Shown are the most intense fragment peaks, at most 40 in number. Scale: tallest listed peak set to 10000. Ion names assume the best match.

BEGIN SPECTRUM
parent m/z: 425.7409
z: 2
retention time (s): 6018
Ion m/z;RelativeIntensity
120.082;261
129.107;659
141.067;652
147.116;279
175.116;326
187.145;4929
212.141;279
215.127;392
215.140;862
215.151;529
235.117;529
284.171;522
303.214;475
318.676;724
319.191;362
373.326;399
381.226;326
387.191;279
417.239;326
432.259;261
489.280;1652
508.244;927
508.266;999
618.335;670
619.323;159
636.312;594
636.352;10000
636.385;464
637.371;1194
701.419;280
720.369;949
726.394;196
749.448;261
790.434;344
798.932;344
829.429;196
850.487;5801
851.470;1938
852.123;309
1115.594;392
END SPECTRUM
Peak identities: 120.08 is imm. F | 187.15 is a(2) | 215.14 is b(2) | 303.21 is y(2) | 318.68 is y(5) 2+ | 432.26 is y(3) | 489.28 is y(4) | 618.34 is y(5)-H2O | 619.32 is y(5)-NH3 | 636.35 is y(5) | 850.49 is parent
ID: TIFGERK (high, 98%)
PTMs: none
Elemental formula: C38H63N11O11
Monoisotopic mass: 849.4709 Da
Mass error: -4.2 ppm
Matched intensity: 63%
Backbone bonds with an ion: 4 of 6
Neutral mass: 849.467 Da
Stretches of unproven order: T1-I2, R6-K7

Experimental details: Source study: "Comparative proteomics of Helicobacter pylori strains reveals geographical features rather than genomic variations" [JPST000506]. Recorded for this sample: organism: Helicobacter pylori. Proteolysis was carried out with trypsin.